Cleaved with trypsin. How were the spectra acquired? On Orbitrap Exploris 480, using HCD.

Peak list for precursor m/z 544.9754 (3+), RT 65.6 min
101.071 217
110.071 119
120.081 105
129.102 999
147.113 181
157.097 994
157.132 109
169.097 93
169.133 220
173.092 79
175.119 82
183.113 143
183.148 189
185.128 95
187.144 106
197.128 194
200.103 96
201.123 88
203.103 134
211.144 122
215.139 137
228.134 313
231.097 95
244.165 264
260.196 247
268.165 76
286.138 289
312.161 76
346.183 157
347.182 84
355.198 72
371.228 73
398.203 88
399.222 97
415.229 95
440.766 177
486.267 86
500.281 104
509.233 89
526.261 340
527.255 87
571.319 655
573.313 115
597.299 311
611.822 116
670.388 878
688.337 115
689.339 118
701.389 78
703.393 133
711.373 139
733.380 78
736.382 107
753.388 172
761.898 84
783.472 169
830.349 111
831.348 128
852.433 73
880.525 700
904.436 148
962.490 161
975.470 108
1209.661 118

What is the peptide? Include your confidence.
#1 GVAPVSNQPLVAQQPK (0.99)

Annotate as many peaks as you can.
a(2) at 129.102 | b(2) at 157.097 | y(6) at 670.388 | y(8) at 880.525 | y(5) at 571.319 | int(PVSNQ) at 526.261 | b(3) at 228.134 | y(2) at 244.165 | int(PV-CO) at 169.133 | immonium Q at 101.071 | int(PV) at 197.128 | int(PL-CO) at 183.148 | y(1) at 147.113 | y(8)++ at 440.766 | b(8) at 753.388 | y(7) at 783.472 | y(13)++ at 703.393 | int(PL) at 211.144 | y(11) at 1209.661 | y(4) at 500.281 | int(AQ) at 200.103 | int(AP) at 169.097 | int(PVSN) at 398.203 | int(VAP) at 268.165 | y(3)-NH3 at 355.198
Probably mixed in: DGKGEIDDIDNLGNR/3 at m/z 544.26, with y(1) at 175.119 | y(3) at 346.183 | y(5) at 573.313 | y(6) at 688.337 | b(8) at 830.349